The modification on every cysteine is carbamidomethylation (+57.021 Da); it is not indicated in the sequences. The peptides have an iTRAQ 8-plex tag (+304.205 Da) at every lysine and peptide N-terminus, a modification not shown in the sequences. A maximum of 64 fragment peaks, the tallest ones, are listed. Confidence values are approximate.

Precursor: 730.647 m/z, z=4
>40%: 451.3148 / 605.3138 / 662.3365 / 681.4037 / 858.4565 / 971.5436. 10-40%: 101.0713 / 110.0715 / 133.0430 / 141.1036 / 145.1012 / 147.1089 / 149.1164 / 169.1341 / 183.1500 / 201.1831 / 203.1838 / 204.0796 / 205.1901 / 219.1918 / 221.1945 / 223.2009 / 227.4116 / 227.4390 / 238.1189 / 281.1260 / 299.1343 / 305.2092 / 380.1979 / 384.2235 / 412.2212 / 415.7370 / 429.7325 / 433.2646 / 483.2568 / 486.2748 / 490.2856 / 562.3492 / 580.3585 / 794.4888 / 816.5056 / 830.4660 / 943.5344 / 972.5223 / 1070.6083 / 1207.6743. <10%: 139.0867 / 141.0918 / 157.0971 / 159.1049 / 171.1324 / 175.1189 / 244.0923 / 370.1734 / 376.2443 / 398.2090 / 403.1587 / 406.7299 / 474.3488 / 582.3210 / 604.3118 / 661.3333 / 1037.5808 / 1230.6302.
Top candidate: QGN(deam)GPVLVCAPSNIAVDQLTEK
Confidence: 99%
Next best: none found
Theoretical neutral mass: 2918.5633 Da
Bond coverage: 14 of 21
Precursor neutral mass: 2918.559 Da
Order taken from the database: P5-V6, A10-I14, A15-V16, D17-Q18
Peak identities: 451.31: y1, 580.36: y2, 681.40: y3, 794.49: y4, 1037.58: y6, 1207.67: y8, 433.26: b1, 490.29: b2, 605.31: b3, 662.34: b4, 858.46: b6, 971.54: b7, 1070.61: b8, 1230.63: b9, 562.35: y2-H2O, 830.47: a6, 244.09: int. DQ, 299.13: int. PSN, 582.32: int. PSNIAV, 101.07: imm(Q), 133.04: imm(C(cam)), 305.21: cleaved tag

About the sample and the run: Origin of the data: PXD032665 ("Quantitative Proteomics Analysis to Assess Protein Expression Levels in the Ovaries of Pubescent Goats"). The specimen is from Capra hircus. Recorded for this sample: strain: Anhui white goat; material: ovary; itraq mix: prepubertal and pubertal ovaries. Proteins were proteolysed with trypsin. Instrument for these spectra: Q Exactive HF.